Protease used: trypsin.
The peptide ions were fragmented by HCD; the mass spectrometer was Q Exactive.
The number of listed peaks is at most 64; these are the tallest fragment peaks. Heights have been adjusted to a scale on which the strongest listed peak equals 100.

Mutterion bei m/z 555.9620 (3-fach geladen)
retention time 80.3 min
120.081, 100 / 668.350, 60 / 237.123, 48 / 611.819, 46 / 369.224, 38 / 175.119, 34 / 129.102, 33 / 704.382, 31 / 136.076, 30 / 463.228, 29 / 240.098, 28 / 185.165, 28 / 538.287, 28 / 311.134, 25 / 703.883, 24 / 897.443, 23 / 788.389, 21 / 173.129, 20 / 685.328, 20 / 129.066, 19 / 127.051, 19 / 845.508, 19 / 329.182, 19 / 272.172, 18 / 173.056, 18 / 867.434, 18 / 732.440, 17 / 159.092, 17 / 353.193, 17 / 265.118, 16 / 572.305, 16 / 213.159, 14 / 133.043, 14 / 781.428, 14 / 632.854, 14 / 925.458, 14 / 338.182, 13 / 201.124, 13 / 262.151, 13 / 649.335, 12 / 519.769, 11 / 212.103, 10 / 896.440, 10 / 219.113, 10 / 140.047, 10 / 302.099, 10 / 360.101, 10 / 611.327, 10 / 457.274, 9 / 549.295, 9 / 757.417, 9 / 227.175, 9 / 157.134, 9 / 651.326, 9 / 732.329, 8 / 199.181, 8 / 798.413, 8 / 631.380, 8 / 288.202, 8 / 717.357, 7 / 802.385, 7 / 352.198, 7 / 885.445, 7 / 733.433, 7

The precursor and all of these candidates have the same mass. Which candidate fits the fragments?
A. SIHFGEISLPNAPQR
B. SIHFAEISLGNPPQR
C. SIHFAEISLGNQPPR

Answer: C
b and y ions that find a matching peak: 3 for A, 9 for B and 12 for C.

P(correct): 99%
Peak annotations: imm. F (120.081), a2 (173.129), y1 (175.119), b2 (201.124), y2 (272.172), b3 (338.182), y3-NH3 (352.198), y3 (369.224), b5-H2O (538.287), y5 (611.327), b12++ (649.335), y6-NH3 (651.326), y6 (668.350), b6 (685.328), y7 (781.428), b7 (798.413), b8-H2O (867.434), b8 (885.445)